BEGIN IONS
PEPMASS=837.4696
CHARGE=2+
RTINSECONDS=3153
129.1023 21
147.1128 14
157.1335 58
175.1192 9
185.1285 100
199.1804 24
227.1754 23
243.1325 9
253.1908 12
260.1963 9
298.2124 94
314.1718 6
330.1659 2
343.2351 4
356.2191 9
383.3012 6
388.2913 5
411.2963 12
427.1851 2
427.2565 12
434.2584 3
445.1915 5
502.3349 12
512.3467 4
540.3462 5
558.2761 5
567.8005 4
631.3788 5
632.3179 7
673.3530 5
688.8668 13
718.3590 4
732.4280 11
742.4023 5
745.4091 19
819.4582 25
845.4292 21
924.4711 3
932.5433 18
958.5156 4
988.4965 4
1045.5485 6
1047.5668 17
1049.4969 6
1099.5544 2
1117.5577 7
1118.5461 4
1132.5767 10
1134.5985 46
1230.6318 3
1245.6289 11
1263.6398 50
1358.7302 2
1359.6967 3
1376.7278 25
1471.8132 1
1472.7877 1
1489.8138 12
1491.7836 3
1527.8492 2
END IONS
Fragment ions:
y1 147.1128
y2 260.1963
y3 388.2913
y4 502.3349
y5 631.3788
y6 732.4280
y7 819.4582
y8 932.5433
y9 1047.5668
y10 1134.5985
y10(2+) 567.8005
y11 1263.6398
y11(2+) 632.3179
y12 1376.7278
y12(2+) 688.8668
y13 1489.8138
y13(2+) 745.4091
b2 185.1285
b3 298.2124
b4 411.2963
b7 742.4023
y1-18 129.1023
y11-18 1245.6289
y12-18 1358.7302
y12-17 1359.6967
y13-18 1471.8132
y13-17 1472.7877
a2 157.1335
a4 383.3012
int(IL-28) 199.1804
int(IL) 227.1754
int(LE) 243.1325
int(LES) 330.1659
int(LLE) 356.2191
int(LESD) 445.1915
Possible identities: {"AILLESDLSTENKLK": 0.99}
Precursor mass error: -0.0 ppm
Explained intensity: 82%
Bond coverage: 13 of 14
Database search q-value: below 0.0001
From protein: Ankyrin repeat domain-containing protein 11 (Ankrd11, E9Q4F7)
Organism: Mus musculus
Precursor neutral mass: 1672.925 Da

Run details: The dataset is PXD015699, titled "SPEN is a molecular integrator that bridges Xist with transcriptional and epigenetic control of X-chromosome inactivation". Species sampled: Mus musculus. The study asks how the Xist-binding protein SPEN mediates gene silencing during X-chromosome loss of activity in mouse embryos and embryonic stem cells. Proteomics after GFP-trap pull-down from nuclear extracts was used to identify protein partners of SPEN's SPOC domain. Sample details: material: nuclear extract; extract: GFP-trap immunoprecipitate. Proteolysis: trypsin. Run on Q Exactive HF-X, fragmented with HCD.